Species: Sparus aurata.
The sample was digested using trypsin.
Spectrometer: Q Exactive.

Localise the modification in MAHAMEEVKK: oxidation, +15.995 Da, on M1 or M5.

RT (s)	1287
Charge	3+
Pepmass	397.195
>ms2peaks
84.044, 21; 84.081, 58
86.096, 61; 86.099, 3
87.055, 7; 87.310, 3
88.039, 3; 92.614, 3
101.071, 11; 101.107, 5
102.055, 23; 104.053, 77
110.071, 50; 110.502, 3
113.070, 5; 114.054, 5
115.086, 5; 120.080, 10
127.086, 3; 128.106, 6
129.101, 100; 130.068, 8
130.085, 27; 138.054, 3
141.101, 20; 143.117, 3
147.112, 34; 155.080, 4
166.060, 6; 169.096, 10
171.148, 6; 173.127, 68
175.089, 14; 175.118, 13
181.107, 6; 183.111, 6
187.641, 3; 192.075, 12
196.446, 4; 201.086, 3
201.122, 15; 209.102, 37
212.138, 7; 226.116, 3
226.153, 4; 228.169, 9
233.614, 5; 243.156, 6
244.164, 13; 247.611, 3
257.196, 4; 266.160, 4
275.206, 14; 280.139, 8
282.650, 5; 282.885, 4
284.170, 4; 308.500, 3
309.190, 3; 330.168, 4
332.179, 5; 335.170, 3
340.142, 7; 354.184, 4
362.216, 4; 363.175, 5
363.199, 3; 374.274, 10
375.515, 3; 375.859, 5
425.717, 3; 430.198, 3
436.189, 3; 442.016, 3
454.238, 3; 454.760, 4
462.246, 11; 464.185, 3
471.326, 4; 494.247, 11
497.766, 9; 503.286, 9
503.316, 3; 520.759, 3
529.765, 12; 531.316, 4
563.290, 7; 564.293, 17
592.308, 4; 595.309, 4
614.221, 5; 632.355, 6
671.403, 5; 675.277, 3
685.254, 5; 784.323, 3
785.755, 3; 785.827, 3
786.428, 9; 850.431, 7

MAHAM[+15.9949]EEVKK, with M5 as the site. y_8 2+ at 494.247, y_9 2+ at 529.765 and y_7 at 850.431 can be explained by M5 but not by M1.

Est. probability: 0.99
Peak assignments:
* 84.044 = imm(E-H2O)
* 84.081 = imm(K-NH3)
* 101.107 = imm(K)
* 102.055 = imm(E)
* 104.053 = imm(M)
* 110.071 = imm(H)
* 129.101 = y_1-H2O
* 130.085 = y_1-NH3
* 147.112 = y_1
* 175.089 = a_2
* 187.641 = y_3 2+
* 243.156 = y_4-H2O 2+
* 257.196 = y_2-H2O
* 275.206 = y_2
* 280.139 = AHA internal
* 340.142 = b_3
* 374.274 = y_3
* 375.859 = parent-CH4SO 3+
* 425.717 = y_7 2+
* 462.246 = y_8-CH4SO 2+
* 494.247 = y_8 2+
* 497.766 = y_9-CH4SO 2+
* 503.316 = y_4
* 520.759 = y_9-H2O 2+
* 529.765 = y_9 2+
* 632.355 = y_5
* 786.428 = y_7-CH4SO
* 850.431 = y_7